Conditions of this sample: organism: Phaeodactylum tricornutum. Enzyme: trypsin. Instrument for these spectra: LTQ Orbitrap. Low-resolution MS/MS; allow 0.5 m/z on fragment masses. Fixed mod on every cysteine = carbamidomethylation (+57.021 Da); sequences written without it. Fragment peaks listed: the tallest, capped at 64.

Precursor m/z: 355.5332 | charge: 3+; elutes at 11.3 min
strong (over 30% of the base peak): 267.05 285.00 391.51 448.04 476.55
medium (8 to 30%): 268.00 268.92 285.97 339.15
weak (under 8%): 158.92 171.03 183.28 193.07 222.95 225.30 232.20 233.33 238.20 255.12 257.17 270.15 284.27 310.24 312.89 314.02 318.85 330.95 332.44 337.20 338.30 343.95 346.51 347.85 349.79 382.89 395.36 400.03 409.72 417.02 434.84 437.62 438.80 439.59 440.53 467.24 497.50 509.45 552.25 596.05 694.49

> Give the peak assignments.
232.20  y2 +GR
347.85  y6^2
391.51  y7^2 +S
448.04  y8^2 +L
476.55  y9^2 +G
171.03  b2 +LG
284.27  b3 +L
339.15  y6-NH3^2 or y6-H2O^2

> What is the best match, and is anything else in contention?
LGLSGKNYGR
Estimated probability: 99%